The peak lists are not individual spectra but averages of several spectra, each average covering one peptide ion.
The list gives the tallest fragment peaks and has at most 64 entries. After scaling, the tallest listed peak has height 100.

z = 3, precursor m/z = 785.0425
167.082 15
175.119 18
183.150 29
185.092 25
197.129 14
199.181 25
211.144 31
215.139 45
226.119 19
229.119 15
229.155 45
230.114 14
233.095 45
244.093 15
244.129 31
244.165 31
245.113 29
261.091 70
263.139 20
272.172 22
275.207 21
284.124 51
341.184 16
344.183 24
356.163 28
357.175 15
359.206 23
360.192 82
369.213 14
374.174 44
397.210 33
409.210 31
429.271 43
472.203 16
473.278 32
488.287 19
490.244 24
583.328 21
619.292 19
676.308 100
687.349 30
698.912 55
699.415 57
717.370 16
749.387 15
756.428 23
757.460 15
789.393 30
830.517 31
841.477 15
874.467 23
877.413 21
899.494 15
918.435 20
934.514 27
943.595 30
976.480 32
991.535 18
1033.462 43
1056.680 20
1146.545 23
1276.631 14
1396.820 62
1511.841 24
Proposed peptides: {"GFFEQANGGSVLLDEIGEMSPR": "fairly high, 90%"}
Intensity explained: 17%; Protein's organism: Escherichia coli; Order not fixed by the main ion series: G1-L12
Fragment ions: 175.119 is y1 | 272.172 is y2 | 359.206 is y3 | 490.244 is y4 | 619.292 is y5 | 676.308 is y6 | 789.393 is y7 | 918.435 is y8 | 1033.462 is y9 | 1146.545 is y10

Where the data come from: The sample was prepared from Escherichia coli. Ion dissociation was performed by HCD.